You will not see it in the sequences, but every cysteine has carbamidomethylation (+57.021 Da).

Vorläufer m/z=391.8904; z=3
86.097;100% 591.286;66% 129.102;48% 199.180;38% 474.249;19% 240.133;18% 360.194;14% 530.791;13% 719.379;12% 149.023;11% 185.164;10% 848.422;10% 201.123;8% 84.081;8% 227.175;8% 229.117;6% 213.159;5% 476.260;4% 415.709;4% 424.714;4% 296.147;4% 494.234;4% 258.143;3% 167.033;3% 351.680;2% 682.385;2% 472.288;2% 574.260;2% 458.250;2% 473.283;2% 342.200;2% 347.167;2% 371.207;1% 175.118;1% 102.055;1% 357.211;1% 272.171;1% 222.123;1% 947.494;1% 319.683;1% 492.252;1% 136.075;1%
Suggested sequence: IIVEKPFGRD (confidence 90%)
Modifications: none | Elemental formula: C54H88N14O15 | Calculated mass: 1172.6554 Da | Mass error: -5.1 ppm | Intensity explained: 82% | Bond coverage: 7 of 9 | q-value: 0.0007 | Protein: Glucose-6-phosphate 1-dehydrogenase (G6PD, P11413) | Protein's organism: Homo sapiens
Peaks accounted for: 84.081 = K-NH3 immonium, 86.097 = L/I immonium, 102.055 = E immonium, 185.164 = internal IV-CO, 199.180 = a2, 201.123 = internal VE-CO, 213.159 = internal IV, 227.175 = b2, 229.117 = internal VE, 240.133 = internal EK-H2O, 258.143 = internal EK, 296.147 = y5 2+, 342.200 = internal IVE, 347.167 = y3, 351.680 = y6-NH3 2+, 357.211 = internal VEK, 360.194 = y6 2+, 415.709 = y7-H2O 2+, 424.714 = y7 2+, 458.250 = internal PFGR, 474.249 = y8 2+, 494.234 = y4, 530.791 = y9 2+, 574.260 = y5-NH3, 591.286 = y5, 719.379 = y6, 848.422 = y7, 947.494 = y8

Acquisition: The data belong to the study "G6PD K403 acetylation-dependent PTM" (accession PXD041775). The sample was taken from Homo sapiens. Conditions of this sample: strain: HEK293T; material: immunoprecipitated Flag-tagged G6PD (gel band); extract: anti-Flag immunoprecipitation, in-gel tryptic digest. Protein cleavage by trypsin. Instrument and fragmentation method: Q Exactive, HCD.